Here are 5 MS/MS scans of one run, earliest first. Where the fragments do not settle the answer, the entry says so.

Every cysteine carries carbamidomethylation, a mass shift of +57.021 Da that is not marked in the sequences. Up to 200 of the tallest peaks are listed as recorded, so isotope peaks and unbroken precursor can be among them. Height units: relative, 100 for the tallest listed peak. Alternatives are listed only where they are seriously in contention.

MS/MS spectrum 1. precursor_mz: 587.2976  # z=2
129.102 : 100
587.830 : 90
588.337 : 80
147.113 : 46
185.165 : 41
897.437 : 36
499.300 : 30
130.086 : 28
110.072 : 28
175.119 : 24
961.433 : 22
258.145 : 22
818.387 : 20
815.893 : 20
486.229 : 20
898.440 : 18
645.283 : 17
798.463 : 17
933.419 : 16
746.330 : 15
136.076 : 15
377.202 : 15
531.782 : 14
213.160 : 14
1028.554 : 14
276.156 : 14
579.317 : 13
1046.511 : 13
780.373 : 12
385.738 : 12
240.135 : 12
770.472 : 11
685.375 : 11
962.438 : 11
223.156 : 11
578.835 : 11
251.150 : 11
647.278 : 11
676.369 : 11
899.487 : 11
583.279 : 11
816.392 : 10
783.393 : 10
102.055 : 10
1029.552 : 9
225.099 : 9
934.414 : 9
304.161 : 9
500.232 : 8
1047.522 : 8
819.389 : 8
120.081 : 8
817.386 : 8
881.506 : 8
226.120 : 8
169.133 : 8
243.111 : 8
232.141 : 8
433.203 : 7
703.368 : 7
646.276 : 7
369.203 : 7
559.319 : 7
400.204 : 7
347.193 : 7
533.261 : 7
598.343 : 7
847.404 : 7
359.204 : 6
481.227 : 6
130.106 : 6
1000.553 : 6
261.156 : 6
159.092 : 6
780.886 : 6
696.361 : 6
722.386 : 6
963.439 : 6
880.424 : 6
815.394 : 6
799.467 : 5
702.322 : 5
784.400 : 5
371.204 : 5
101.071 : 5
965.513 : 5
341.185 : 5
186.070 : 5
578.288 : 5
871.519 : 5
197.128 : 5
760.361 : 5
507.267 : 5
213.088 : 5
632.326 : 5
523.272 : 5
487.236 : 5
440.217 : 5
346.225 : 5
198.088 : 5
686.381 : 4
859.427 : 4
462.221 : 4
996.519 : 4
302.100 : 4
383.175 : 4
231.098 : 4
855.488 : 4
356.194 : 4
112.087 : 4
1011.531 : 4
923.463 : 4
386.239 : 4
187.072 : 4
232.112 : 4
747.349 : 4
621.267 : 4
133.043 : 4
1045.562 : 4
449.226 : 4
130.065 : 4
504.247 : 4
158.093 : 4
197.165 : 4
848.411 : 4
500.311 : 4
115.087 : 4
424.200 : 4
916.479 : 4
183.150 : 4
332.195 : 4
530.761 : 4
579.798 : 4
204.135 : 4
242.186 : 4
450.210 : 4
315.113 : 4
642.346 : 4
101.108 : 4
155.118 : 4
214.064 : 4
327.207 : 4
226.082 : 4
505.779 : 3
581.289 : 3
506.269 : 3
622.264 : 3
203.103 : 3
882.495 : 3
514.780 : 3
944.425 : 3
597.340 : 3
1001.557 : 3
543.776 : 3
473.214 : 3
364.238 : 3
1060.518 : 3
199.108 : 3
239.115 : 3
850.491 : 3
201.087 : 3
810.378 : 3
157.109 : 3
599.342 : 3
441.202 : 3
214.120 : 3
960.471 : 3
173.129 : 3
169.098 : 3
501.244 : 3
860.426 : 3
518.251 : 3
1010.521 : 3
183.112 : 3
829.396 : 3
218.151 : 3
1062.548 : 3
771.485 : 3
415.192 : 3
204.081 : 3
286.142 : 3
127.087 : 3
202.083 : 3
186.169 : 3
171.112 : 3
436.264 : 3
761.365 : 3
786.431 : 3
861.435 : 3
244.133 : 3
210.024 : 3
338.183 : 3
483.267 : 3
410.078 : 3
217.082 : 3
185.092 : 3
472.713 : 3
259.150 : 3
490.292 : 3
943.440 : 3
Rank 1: IVNSLM(+15.99)MHGR (confidence 0.75) / IVNSLMM(+15.99)HGR (confidence 0.20)
Positional isomers that this scan does not fully resolve.
From protein: Uncharacterized protein (DPMN_147786, A0A9D4J0X8)
Identified fragments (top candidate):
m/z 175.119: y1
m/z 232.141: y2
m/z 369.203: y3
m/z 500.232: y4
m/z 647.278: y5
m/z 760.361: y6
m/z 847.404: y7
m/z 424.200: y7++
m/z 961.433: y8
m/z 481.227: y8++
m/z 1060.518: y9
m/z 530.761: y9++
m/z 213.160: b2
m/z 327.207: b3
m/z 157.109: y1-H2O
m/z 158.093: y1-NH3
m/z 583.279: y5-CH4SO
m/z 696.361: y6-CH4SO
m/z 783.393: y7-CH4SO
m/z 829.396: y7-H2O
m/z 415.192: y7-H2O++
m/z 897.437: y8-CH4SO
m/z 943.440: y8-H2O
m/z 944.425: y8-NH3
m/z 449.226: y8-CH4SO++
m/z 472.713: y8-NH3++
m/z 185.165: a2
m/z 578.288: prec-H2O++
m/z 110.072: immonium H
m/z 112.087: immonium R-NH3
m/z 186.169: a2 iso1
m/z 473.214: y8-NH3++ iso1
m/z 761.365: y6 iso1
m/z 784.400: y7-CH4SO iso1
m/z 848.411: y7 iso1
m/z 898.440: y8-CH4SO iso1
m/z 962.438: y8 iso1
m/z 963.439: y8 iso2
Looks chimeric with: KLDDAVADAEK (2+, m/z 587.80): y1 147.113, b2 242.186, y2 276.156, y3 347.193, y4 462.221, y5 533.261, y6 632.326, b6 642.346, y7 703.368, y8 818.387, y9 933.419, y10 1046.511

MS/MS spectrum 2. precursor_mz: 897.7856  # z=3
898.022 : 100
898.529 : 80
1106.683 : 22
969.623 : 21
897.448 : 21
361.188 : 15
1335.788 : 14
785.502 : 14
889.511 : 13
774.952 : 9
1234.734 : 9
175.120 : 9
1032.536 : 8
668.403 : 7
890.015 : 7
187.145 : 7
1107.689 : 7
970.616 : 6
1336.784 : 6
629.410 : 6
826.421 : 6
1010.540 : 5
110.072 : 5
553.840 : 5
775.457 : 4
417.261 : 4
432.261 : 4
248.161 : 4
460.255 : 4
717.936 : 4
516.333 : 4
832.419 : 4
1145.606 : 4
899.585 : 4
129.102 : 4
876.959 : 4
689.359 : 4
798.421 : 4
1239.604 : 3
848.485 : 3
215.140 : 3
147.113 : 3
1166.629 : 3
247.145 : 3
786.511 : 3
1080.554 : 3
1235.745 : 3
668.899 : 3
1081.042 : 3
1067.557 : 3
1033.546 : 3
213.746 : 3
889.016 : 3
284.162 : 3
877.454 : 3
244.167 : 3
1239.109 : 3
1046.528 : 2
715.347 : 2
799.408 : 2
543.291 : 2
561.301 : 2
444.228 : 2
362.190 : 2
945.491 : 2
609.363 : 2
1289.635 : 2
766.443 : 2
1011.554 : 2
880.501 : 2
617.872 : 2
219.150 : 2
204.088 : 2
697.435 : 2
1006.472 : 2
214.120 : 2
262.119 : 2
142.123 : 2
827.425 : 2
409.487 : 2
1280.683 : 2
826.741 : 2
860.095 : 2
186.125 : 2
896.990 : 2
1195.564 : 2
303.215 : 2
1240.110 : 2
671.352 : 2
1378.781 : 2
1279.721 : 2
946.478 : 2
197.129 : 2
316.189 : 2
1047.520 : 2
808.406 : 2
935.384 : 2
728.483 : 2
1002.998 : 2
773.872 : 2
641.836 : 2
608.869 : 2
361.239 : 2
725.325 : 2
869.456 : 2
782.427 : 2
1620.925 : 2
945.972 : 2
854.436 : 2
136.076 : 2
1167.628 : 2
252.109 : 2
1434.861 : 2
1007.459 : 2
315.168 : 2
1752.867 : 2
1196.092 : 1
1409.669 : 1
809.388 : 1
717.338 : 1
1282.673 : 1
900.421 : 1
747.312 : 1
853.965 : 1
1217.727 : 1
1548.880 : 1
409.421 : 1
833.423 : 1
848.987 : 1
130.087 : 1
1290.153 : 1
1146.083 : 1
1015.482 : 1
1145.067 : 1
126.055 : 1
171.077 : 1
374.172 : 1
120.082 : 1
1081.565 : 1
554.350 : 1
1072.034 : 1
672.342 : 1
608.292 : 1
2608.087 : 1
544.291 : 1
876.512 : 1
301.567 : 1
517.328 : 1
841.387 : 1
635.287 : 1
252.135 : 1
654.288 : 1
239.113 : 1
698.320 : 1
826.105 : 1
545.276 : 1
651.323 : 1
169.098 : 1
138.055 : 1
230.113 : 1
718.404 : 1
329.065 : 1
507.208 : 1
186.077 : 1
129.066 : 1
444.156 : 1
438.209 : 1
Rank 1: ITSTEGVNHPMLEHLSINNNEITK (confidence 0.99)
Chemical formula: C114H187N33O40S
Theoretical neutral mass: 2690.3334 Da
Residues whose order the peaks leave open: S3-T4, G6-H9, P10-E13, N18-E21
Identified fragments:
m/z 147.113: y1
m/z 248.161: y2
m/z 361.239: y3
m/z 832.419: y7
m/z 945.491: y8
m/z 1032.536: y9
m/z 1145.606: y10
m/z 1282.673: y11
m/z 641.836: y11++
m/z 1752.867: y15
m/z 876.959: y15++
m/z 1080.554: y19++
m/z 1145.067: y20++
m/z 1239.109: y22++
m/z 1289.635: y23++
m/z 860.095: y23+++
m/z 215.140: b2
m/z 1409.669: b13
m/z 773.872: b14++
m/z 129.102: y1-H2O
m/z 130.087: y1-NH3
m/z 1072.034: y19-NH3++
m/z 197.129: b2-H2O
m/z 284.162: b3-H2O
m/z 187.145: a2
m/z 110.072: immonium H
m/z 833.423: y7 iso1
m/z 877.454: y15++ iso1
m/z 1033.546: y9 iso1
m/z 1239.604: y22++ iso1
m/z 1240.110: y22++ iso2
Looks chimeric with: VFNVTQHALGVIVNKR (2+, m/z 898.02): y1 175.120, b2 247.145, y2 303.215, b3 361.188, y3 417.261, b4 460.255, b5 561.301, y5 629.410, b6 689.359, y6 728.483, y7 785.502, b7 826.421, y9 969.623, b9 1010.540, y10 1106.683, b11 1166.629, y11 1234.734, b12 1279.721, y12 1335.788, b13 1378.781, y13 1434.861, b15 1620.925

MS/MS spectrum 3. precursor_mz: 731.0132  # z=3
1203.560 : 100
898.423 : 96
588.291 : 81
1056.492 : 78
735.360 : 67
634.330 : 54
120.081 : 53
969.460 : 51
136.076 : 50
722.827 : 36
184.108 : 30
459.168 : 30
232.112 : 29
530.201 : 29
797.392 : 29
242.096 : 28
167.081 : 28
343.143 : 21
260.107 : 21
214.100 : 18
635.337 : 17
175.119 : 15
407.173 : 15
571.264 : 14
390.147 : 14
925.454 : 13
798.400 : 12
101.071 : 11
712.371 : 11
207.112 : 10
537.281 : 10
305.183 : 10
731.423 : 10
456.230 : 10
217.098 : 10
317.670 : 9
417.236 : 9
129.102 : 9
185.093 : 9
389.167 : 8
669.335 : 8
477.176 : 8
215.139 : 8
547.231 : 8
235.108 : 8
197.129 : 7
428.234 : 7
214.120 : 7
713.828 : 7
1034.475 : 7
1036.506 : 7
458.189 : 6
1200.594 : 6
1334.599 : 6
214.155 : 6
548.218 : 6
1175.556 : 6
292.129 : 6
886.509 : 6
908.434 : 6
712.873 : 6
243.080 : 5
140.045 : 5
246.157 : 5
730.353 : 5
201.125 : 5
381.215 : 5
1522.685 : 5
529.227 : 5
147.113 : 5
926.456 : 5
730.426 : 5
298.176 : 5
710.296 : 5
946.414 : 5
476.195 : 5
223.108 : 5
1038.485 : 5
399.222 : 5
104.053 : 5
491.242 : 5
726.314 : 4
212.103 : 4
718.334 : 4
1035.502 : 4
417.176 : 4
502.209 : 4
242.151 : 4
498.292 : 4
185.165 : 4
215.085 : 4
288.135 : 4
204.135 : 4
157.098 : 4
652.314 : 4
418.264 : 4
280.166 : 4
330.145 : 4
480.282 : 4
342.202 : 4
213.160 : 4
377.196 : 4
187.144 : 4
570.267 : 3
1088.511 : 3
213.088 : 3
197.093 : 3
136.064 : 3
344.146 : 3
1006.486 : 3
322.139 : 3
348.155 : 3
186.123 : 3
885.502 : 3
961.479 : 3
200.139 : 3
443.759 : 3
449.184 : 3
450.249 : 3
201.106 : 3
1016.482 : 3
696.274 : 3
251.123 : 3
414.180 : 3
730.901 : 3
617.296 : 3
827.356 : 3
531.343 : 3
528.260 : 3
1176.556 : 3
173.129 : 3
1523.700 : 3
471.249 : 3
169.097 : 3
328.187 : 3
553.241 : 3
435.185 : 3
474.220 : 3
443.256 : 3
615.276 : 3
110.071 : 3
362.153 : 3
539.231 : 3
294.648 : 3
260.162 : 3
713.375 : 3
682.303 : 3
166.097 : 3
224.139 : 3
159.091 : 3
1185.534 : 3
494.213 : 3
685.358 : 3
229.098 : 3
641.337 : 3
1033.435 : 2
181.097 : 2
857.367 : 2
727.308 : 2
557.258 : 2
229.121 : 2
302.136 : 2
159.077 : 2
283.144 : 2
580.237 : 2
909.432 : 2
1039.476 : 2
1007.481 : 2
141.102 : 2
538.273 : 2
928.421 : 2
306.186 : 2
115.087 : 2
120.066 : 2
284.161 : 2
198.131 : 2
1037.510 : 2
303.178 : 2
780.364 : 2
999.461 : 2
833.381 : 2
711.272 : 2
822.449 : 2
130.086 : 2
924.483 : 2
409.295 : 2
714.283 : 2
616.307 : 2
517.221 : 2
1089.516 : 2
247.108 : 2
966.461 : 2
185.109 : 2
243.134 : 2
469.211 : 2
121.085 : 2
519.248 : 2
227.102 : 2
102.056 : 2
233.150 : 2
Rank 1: VNPMNIPSYSYQYPSFQR (confidence 0.99)
Chemical formula: C100H143N25O29S
Theoretical neutral mass: 2190.0204 Da
From protein: TEPP protein (DPMN_179764, A0A9D4IMH1)
Residues whose order the peaks leave open: V1-N2, P3-I6, P7-Y9
Identified fragments:
m/z 175.119: y1
m/z 303.178: y2
m/z 450.249: y3
m/z 537.281: y4
m/z 634.330: y5
m/z 317.670: y5++
m/z 797.392: y6
m/z 925.454: y7
m/z 1088.511: y8
m/z 1175.556: y9
m/z 1522.685: y12
m/z 214.120: b2
m/z 669.335: b6
m/z 1016.482: b9
m/z 617.296: y5-NH3
m/z 780.364: y6-NH3
m/z 908.434: y7-NH3
m/z 197.093: b2-NH3
m/z 539.231: b5-NH3
m/z 652.314: b6-NH3
m/z 999.461: b9-NH3
m/z 186.123: a2
m/z 101.071: immonium Q
m/z 104.053: immonium M
m/z 120.081: immonium F
m/z 136.076: immonium Y
m/z 121.085: immonium F iso1
m/z 635.337: y5 iso1
m/z 798.400: y6 iso1
m/z 909.432: y7-NH3 iso1
m/z 926.456: y7 iso1
m/z 1089.516: y8 iso1
m/z 1176.556: y9 iso1
m/z 1523.700: y12 iso1

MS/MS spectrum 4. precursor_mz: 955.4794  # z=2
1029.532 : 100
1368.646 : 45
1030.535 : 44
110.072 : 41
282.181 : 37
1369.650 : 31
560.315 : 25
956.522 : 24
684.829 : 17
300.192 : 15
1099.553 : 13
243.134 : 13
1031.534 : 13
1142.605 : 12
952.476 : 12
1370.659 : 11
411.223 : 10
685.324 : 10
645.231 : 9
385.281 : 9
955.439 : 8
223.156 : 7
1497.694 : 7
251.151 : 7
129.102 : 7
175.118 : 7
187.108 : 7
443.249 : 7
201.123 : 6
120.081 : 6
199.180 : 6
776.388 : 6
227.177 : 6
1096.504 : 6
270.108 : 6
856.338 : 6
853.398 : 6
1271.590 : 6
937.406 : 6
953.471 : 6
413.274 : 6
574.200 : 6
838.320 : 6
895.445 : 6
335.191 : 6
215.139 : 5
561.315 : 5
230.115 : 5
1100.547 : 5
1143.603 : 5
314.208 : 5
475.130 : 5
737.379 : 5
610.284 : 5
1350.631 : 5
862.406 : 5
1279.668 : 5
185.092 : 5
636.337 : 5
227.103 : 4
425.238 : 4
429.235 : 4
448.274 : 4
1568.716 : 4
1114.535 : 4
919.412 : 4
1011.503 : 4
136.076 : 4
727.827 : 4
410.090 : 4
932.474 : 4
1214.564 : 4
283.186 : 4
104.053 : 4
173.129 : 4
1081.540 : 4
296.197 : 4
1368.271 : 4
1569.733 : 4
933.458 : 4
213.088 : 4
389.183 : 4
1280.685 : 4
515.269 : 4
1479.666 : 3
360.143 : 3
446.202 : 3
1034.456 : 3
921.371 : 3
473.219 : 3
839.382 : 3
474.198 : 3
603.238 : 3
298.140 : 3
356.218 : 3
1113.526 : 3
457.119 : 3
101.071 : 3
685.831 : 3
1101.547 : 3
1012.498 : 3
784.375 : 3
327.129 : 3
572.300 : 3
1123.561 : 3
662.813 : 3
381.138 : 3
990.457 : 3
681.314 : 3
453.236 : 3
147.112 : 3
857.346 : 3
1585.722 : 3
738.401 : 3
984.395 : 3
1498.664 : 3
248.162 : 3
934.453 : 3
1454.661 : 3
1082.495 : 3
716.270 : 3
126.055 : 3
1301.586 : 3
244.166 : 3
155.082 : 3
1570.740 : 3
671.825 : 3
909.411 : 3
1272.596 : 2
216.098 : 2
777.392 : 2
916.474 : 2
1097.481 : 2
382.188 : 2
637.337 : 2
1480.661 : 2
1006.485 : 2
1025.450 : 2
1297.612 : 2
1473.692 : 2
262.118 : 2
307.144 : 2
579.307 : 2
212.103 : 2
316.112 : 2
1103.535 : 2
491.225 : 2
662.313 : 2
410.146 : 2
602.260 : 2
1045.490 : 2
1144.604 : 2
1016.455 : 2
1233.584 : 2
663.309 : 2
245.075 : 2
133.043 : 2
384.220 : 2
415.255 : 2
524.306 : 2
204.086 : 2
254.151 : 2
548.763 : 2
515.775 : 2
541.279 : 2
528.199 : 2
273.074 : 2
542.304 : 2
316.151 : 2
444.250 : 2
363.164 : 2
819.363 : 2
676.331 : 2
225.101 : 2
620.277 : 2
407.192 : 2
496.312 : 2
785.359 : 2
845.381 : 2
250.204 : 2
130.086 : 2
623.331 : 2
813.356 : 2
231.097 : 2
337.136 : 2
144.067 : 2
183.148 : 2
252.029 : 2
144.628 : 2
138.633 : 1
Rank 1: VSIIEPGDFGGTTGMLSTK (confidence 0.99)
Chemical formula: C83H136N20O29S
Theoretical neutral mass: 1908.9503 Da
From protein: Uncharacterized protein (DPMN_024298, A0A9D4LR55)
Residues whose order the peaks leave open: V1-S2, G11-T12
Identified fragments:
m/z 147.112: y1
m/z 248.162: y2
m/z 335.191: y3
m/z 448.274: y4
m/z 579.307: y5
m/z 636.337: y6
m/z 737.379: y7
m/z 895.445: y9
m/z 952.476: y10
m/z 1099.553: y11
m/z 1214.564: y12
m/z 1271.590: y13
m/z 1368.646: y14
m/z 684.829: y14++
m/z 1497.694: y15
m/z 187.108: b2
m/z 300.192: b3
m/z 413.274: b4
m/z 129.102: y1-H2O
m/z 130.086: y1-NH3
m/z 1081.540: y11-H2O
m/z 541.279: y11-H2O++
m/z 1350.631: y14-H2O
m/z 1479.666: y15-H2O
m/z 282.181: b3-H2O
m/z 524.306: b5-H2O
m/z 385.281: a4
m/z 216.098: internal GGT
m/z 262.118: internal FGG
m/z 270.108: internal PGD
m/z 296.197: internal SII-H2O
m/z 314.208: internal SII
m/z 356.218: internal IIE
m/z 363.164: internal FGGT
m/z 389.183: internal GMLS
m/z 443.249: internal SIIE
m/z 474.198: internal PGDFG
m/z 104.053: immonium M
m/z 120.081: immonium F
m/z 283.186: b3-H2O iso1
m/z 444.250: internal SIIE iso1
m/z 637.337: y6 iso1
m/z 685.324: y14++ iso1
m/z 685.831: y14++ iso2
m/z 1100.547: y11 iso1
m/z 1101.547: y11 iso2
m/z 1272.596: y13 iso1
m/z 1369.650: y14 iso1
m/z 1370.659: y14 iso2
m/z 1480.661: y15-H2O iso1

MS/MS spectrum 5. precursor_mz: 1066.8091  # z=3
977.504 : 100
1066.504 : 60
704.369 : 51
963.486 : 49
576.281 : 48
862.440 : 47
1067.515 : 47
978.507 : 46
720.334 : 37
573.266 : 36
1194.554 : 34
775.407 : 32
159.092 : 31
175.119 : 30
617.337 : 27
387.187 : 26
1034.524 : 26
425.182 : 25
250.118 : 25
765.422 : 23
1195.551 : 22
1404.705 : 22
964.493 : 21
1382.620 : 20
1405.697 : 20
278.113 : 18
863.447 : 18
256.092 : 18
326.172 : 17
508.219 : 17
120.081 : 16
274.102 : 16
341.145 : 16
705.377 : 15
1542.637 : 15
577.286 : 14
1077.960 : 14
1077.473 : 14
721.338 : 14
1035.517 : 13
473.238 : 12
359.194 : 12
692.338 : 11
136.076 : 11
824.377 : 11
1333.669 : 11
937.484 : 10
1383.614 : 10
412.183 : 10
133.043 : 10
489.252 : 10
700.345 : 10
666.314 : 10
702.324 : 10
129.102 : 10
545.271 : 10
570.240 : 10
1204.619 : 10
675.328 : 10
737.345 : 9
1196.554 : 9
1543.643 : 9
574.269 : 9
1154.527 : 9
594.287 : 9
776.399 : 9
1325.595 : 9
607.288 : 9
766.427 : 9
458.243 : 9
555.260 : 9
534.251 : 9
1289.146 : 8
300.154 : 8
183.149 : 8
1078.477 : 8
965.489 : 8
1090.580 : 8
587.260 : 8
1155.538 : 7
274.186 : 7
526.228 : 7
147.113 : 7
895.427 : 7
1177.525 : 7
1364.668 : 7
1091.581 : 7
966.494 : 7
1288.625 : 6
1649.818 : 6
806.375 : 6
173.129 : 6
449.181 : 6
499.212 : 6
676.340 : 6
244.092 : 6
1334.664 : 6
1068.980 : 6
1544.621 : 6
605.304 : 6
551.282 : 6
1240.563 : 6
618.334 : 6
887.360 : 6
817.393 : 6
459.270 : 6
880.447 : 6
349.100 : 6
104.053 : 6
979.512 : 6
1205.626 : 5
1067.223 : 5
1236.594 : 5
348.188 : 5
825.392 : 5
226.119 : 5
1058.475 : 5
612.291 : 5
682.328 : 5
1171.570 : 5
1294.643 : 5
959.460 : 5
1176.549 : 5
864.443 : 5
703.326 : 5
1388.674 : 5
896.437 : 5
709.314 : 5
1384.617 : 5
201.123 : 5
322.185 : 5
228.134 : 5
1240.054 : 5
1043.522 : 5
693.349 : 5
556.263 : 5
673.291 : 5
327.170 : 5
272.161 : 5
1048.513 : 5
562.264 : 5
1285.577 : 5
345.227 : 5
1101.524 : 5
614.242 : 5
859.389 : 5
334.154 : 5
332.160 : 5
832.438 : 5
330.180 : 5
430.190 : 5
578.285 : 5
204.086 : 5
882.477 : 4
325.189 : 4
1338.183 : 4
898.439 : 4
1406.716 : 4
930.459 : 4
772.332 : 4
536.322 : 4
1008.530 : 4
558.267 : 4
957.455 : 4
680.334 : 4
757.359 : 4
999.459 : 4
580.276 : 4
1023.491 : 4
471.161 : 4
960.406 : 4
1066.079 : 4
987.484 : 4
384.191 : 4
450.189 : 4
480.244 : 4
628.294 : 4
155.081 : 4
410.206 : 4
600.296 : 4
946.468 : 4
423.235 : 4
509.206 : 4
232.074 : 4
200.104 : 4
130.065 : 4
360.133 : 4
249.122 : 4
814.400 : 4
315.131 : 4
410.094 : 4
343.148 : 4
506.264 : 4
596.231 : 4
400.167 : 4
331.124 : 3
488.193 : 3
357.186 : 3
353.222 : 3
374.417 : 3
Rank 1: DTGLWFPIDPGADASLCGMCATSASGTNAVR (confidence 0.99)
Chemical formula: C134H208N38O47S3
Theoretical neutral mass: 3197.4216 Da
From protein: Probable D-lactate dehydrogenase, mitochondrial (DPMN_171111, A0A9D4IDV7)
Residues whose order the peaks leave open: D1-G3, I8-D9, P10-L16, G26-T27
Identified fragments:
m/z 175.119: y1
m/z 274.186: y2
m/z 345.227: y3
m/z 459.270: y4
m/z 617.337: y6
m/z 704.369: y7
m/z 775.407: y8
m/z 862.440: y9
m/z 963.486: y10
m/z 1034.524: y11
m/z 1194.554: y12
m/z 1325.595: y13
m/z 1382.620: y14
m/z 1542.637: y15
m/z 1077.473: y22++
m/z 1240.054: y25++
m/z 274.102: b3
m/z 387.187: b4
m/z 573.266: b5
m/z 720.334: b6
m/z 817.393: b7
m/z 946.468: y10-NH3
m/z 473.238: y10-H2O++
m/z 1176.549: y12-H2O
m/z 1177.525: y12-NH3
m/z 256.092: b3-H2O
m/z 555.260: b5-H2O
m/z 702.324: b6-H2O
m/z 359.194: a4
m/z 545.271: a5
m/z 692.338: a6
m/z 155.081: internal PG
m/z 173.129: internal SL-CO
m/z 201.123: internal SL
m/z 226.119: internal PGA
m/z 232.074: internal CA
m/z 244.092: internal GAD
m/z 272.161: internal TGL
m/z 315.131: internal GADA
m/z 326.172: internal PID
m/z 334.154: internal WF
m/z 341.145: internal DPGA
m/z 349.100: internal CGM
m/z 412.183: internal PGADA
m/z 458.243: internal TGLW
m/z 480.244: internal PIDPG
m/z 499.212: internal PGADAS
m/z 551.282: internal PIDPGA
m/z 104.053: immonium M
m/z 120.081: immonium F
m/z 133.043: immonium C(cam)
m/z 159.092: immonium W
m/z 556.263: b5-H2O iso1
m/z 574.269: b5 iso1
m/z 703.326: b6-H2O iso1
m/z 705.377: y7 iso1
m/z 721.338: b6 iso1
m/z 863.447: y9 iso1
m/z 864.443: y9 iso2
m/z 964.493: y10 iso1
m/z 965.489: y10 iso2
m/z 966.494: y10 iso3
m/z 1195.551: y12 iso1
m/z 1196.554: y12 iso2
m/z 1240.563: y25++ iso1
m/z 1383.614: y14 iso1
m/z 1384.617: y14 iso2
m/z 1543.643: y15 iso1

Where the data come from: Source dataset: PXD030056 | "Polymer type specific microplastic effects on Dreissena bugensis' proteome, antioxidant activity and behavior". In terms of species, the sample is from Dreissena rostriformis bugensis. Sample details: material: digestive gland. The digesting enzyme was trypsin. MS used: Q Exactive HF-X.